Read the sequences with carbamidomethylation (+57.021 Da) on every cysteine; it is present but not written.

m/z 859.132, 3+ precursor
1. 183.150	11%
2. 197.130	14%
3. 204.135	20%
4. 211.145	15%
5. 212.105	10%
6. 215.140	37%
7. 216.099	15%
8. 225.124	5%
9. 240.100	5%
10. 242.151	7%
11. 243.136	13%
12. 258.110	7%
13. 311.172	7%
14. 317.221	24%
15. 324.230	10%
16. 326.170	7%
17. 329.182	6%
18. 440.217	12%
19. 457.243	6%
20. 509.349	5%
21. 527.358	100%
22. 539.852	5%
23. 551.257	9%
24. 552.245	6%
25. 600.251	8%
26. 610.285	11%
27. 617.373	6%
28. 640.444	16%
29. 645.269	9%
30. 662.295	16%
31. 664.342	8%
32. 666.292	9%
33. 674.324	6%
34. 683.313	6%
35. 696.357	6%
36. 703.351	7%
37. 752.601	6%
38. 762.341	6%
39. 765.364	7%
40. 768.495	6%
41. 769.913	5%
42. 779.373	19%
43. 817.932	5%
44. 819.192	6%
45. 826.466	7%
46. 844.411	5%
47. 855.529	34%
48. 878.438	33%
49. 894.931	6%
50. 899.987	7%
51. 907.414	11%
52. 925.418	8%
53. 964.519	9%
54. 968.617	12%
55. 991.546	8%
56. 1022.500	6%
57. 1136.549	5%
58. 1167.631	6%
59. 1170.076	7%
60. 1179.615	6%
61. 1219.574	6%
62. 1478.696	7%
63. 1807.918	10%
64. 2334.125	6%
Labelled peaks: 204.135 [y2+ +GK] | 317.221 [y3+ +L] | 527.358 [y5+ +PL] | 640.444 [y6+ +I] | 768.495 [y7+ +Q] | 855.529 [y8+ +S] | 968.617 [y9+ +L] | 243.136 [b2+ +EL] | 925.418 [b8+] | 225.124 [b2-H2O+] | 326.170 [b3-H2O+] | 440.217 [b4-H2O+] | 600.251 [b5-H2O+] | 907.414 [b8-H2O+] | 1219.574 [b11-H2O+] | 610.285 [b11-H2O++] | 215.140 [a2+] | 183.150 [IP-CO internal] | 211.145 [IP internal] | 212.105 [PN internal] | 216.099 [TN internal] | 240.100 [EQ-H2O internal] | 242.151 [QL internal] | 258.110 [EQ internal] | 311.172 [LTN-H2O internal] | 324.230 [IPL internal] | 329.182 [LTN internal] | 457.243 [QLSQ internal]
Candidate peptides:
  ELTNCGLHPNTLEQLSQIPLLGK (0.90)
PTMs: only the fixed ones; Matched intensity: 59%; Bond coverage: 9 of 22; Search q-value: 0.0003; Neutral mass: 2574.374 Da

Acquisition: Protein cleavage by trypsin. Acquired on Q Exactive.